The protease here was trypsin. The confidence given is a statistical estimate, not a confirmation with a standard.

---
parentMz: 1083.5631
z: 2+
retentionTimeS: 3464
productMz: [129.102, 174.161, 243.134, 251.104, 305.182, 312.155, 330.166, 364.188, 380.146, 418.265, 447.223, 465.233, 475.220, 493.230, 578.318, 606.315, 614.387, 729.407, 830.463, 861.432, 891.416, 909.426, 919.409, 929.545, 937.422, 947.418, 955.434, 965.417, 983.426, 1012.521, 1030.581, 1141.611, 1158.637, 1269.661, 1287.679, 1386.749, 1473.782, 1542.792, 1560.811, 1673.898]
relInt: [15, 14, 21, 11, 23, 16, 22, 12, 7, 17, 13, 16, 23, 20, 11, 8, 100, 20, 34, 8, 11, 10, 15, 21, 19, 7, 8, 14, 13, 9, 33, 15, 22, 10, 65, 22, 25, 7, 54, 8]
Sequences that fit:
- LESYISSVEQTVTDPVLSAK | 0.99
PTMs: none
Theoretical neutral mass: 2165.1103 Da
Precursor error: +0.6 ppm
Share of listed intensity explained: 78%
Bonds covered: 13 of 19
Explained peaks: [(129.102, "y1-H2O"), (243.134, "b2"), (251.104, "internal SY"), (305.182, "y3"), (312.155, "b3-H2O"), (330.166, "b3"), (364.188, "internal SYI"), (380.146, "internal ESY"), (418.265, "y4"), (465.233, "a4"), (475.220, "b4-H2O"), (493.230, "b4"), (578.318, "a5"), (606.315, "b5"), (614.387, "y6"), (830.463, "y8"), (861.432, "b8-H2O"), (1030.581, "y10"), (1141.611, "y11-NH3"), (1158.637, "y11"), (1269.661, "y12-H2O"), (1287.679, "y12"), (1386.749, "y13"), (1473.782, "y14"), (1542.792, "y15-H2O"), (1560.811, "y15"), (1673.898, "y16")]